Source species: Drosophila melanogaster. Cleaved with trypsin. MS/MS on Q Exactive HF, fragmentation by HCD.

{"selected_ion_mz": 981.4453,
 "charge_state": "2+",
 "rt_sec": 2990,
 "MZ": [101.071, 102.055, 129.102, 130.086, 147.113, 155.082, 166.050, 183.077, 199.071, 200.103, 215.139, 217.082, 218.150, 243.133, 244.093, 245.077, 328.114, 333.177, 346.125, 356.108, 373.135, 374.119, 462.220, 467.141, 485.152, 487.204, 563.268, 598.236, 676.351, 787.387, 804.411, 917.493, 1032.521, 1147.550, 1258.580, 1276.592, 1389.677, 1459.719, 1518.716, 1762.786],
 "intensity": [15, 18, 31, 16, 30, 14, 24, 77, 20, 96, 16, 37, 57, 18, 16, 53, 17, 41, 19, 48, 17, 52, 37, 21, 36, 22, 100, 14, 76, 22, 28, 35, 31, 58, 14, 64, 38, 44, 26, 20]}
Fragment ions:
147.113 y1 +K
218.150 y2 +A
333.177 y3 +D
462.220 y4 +E
563.268 y5 +T
676.351 y6 +L
804.411 y7 +Q
917.493 y8 +L
1032.521 y9 +D
1147.550 y10 +D
1276.592 y11 +E
1389.677 y12 +L
1518.716 y13 +E
1762.786 y15 +N[Deamidated]E
200.103 b2 +AQ
129.102 y1-H2O
130.086 y1-NH3
787.387 y7-NH3
1258.580 y11-H2O
183.077 b2-NH3
215.139 internal LT
217.082 internal N[Deamidated]E-CO
243.133 internal EL
244.093 internal QN[Deamidated]
245.077 internal N[Deamidated]E
328.114 internal TED-H2O
346.125 internal TED
356.108 internal N[Deamidated]EE-H2O
373.135 internal QN[Deamidated]E
374.119 internal N[Deamidated]EE
487.204 internal N[Deamidated]EEL
101.071 imm Q
102.055 imm E
Top candidate: AQN[Deamidated]EELEDDLQLTEDAK, 0.95
Modifications: deamidation on N3
Precursor mass error: +0.6 ppm
Bond coverage: 14 of 16
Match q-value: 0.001
Organism: Drosophila melanogaster
Measured neutral mass: 1960.876 Da
Residues the ladder does not order: A1-Q2, N3-E4